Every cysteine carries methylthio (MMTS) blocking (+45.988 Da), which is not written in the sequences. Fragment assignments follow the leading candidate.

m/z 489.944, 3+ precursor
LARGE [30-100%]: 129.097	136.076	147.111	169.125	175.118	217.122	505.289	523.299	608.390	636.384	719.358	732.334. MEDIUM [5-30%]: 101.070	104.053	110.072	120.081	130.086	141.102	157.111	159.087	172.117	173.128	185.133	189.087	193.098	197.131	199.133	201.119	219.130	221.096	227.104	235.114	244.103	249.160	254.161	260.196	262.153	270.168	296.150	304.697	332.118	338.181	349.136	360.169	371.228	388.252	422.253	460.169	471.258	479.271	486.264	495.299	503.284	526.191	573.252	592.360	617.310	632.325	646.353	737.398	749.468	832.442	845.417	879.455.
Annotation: 147.111: y1, 260.196: y2, 388.252: y3, 503.284: y4, 632.325: y5, 719.358: y6, 832.442: y7, 254.161: b2, 422.253: b4, 523.299: b5, 262.153: b5^2, 636.384: b6, 749.468: b7, 130.086: y1-NH3, 371.228: y3-NH3, 505.289: b5-H2O, 608.390: a6, 460.169: internal-SEDQ, 101.070: imm Q
Assignment: PRPATLLSEDQIK [99%]
PTMs: none; Formula: C64H110N18O21; Theoretical neutral mass: 1466.8093 Da; Bond coverage: 10 of 12; Species: Gallus gallus; Measured neutral mass: 1466.810 Da; Order not shown by the fragments: P1-R2, P3-A4

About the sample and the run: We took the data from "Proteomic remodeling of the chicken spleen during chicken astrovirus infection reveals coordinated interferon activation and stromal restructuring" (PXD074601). The sample derives from Gallus gallus. Experimental condition: strain: specific-pathogen-free White Leghorn; material: spleen; time: 4 days post-infection. Enzyme: trypsin. The data come from Q Exactive.